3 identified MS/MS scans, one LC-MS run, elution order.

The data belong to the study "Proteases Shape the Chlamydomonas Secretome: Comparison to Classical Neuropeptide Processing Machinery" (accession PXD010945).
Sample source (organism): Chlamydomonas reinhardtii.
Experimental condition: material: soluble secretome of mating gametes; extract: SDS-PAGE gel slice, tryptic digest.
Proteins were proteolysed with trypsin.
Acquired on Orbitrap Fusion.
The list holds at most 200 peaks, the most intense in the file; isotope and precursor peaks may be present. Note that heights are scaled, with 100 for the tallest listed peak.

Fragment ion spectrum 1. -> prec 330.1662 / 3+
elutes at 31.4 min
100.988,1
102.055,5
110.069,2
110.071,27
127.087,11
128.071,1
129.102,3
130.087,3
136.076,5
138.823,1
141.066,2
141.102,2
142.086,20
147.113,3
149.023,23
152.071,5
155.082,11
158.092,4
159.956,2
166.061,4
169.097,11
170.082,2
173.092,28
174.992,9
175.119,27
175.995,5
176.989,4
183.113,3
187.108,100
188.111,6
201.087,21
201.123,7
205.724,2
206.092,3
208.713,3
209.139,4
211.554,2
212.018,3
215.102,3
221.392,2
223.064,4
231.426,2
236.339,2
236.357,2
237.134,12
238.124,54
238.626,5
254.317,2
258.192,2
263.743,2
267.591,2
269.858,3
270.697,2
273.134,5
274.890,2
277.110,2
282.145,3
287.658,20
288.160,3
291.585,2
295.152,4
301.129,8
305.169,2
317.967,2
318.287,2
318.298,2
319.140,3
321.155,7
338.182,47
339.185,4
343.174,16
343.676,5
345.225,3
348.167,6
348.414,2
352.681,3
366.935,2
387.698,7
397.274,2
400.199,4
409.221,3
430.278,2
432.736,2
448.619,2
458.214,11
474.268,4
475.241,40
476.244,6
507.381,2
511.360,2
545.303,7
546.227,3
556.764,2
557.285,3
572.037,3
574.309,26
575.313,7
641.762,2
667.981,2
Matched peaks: y1 +R (175.119), y2 +Y (338.182), y3 +H (475.241), y3++ (238.124), y4 +V (574.309), y4++ (287.658), y6++ +AE (387.698), b2 +DV (215.102), y1-NH3 (158.092), y2-NH3 (321.155), y3-NH3 (458.214), y4-NH3 (557.285), y5-H2O++ (343.174), a2 (187.108), AE-CO internal (173.092), AE internal (201.087), VH-CO internal (209.139), VH internal (237.134), HY-CO internal (273.134), HY internal (301.129), VHY internal (400.199), imm(E) (102.055), imm(H) (110.071), imm(Y) (136.076), a2 M+1 (188.111), y3++ M+1 (238.626), y4++ M+1 (288.160), y2 M+1 (339.185), y5-H2O++ M+1 (343.676), y3 M+1 (476.244), y4 M+1 (575.313)
Shortlist:
1. DVAEVHYR (0.99)

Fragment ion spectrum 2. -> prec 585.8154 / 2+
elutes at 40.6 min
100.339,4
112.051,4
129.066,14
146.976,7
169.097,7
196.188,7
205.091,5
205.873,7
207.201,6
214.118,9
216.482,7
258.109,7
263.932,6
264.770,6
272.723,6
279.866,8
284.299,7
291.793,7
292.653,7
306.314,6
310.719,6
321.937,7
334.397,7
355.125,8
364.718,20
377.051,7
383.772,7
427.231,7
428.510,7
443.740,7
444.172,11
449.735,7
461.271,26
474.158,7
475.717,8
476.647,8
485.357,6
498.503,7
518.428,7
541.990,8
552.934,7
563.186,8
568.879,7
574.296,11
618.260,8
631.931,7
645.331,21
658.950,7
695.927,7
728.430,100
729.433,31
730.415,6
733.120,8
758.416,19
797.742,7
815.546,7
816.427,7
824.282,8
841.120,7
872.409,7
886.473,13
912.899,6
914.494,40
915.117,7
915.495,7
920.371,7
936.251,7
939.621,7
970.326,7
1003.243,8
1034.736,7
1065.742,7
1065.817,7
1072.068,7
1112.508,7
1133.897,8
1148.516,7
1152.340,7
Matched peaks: y6 (574.296), y7 +A (645.331), y8 +L (758.416), y9 +Q (886.473), y9++ (443.740), b3 +AAA (214.118)
Shortlist:
1. AAAAQLAAAGAER (0.90)

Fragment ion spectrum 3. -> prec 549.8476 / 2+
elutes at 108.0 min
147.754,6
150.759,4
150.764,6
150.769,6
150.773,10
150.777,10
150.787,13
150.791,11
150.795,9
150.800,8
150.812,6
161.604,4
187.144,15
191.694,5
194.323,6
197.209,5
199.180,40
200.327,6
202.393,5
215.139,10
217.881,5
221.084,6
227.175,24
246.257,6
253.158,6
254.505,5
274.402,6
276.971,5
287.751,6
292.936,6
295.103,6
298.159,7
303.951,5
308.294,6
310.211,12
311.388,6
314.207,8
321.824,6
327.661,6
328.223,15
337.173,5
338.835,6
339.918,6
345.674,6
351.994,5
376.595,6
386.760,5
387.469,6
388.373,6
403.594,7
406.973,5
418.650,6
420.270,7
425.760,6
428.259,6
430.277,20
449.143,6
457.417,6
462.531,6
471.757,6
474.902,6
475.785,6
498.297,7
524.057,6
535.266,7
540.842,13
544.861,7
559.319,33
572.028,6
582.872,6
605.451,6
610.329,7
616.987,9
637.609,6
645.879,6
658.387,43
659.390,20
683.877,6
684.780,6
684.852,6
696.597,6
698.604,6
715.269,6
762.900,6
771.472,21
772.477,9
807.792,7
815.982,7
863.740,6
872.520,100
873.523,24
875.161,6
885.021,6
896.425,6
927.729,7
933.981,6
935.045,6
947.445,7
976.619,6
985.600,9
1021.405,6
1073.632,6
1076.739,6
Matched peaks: y4 (430.277), y5 +E (559.319), y6 +V (658.387), y7 +L (771.472), y8 +T (872.520), y9 +L (985.600), b2 +LL (227.175), b3 +T (328.223), b3-H2O (310.211), a2 (199.180), precursor-H2O++ (540.842), TLV internal (314.207), y6 M+1 (659.390), y7 M+1 (772.477), y8 M+1 (873.523)
Shortlist:
1. LLTLVEALAR (0.99)